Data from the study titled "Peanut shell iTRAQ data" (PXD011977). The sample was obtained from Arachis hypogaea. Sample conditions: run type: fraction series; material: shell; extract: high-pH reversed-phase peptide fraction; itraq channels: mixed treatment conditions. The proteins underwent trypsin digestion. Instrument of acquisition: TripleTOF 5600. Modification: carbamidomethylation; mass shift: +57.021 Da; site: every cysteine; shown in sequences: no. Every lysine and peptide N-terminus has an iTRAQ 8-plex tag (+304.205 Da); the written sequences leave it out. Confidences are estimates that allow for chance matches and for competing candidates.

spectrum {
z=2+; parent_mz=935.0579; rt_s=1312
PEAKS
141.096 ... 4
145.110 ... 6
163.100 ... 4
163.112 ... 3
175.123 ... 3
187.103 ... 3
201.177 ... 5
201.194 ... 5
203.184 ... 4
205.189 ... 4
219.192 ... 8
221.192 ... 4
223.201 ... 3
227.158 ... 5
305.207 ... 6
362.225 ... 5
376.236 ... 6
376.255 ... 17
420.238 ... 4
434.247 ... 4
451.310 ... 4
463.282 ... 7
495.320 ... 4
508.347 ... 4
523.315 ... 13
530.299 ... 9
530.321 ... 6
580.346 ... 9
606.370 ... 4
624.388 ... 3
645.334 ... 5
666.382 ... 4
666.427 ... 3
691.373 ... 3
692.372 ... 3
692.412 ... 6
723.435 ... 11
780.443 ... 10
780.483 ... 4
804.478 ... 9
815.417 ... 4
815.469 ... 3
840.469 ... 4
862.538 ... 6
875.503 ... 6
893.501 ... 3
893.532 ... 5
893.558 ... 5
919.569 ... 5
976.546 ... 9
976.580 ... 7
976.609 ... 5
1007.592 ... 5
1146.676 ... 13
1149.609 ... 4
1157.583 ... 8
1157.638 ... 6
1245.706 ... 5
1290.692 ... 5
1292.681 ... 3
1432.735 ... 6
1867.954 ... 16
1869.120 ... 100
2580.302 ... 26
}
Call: AFTVGIGGPVGTGK
Match confidence: 99%
Mods: only the fixed ones; Precursor error: +1.7 ppm; Intensity explained: 42%; Backbone bonds with an ion: 9 of 13; Neutral mass: 1868.101 Da; Residues whose order the peaks leave open: T3-V4, P9-T12
Fragment annotation: 376.26 -> b1 | 451.31 -> y1 | 495.32 -> a2 | 508.35 -> y2 | 523.32 -> b2 | 723.44 -> b4 | 780.44 -> b5 | 862.54 -> y6 | 893.53 -> b6 | 919.57 -> y7 | 976.58 -> y8 | 1007.59 -> b8 | 1146.68 -> y10 | 1869.12 -> parent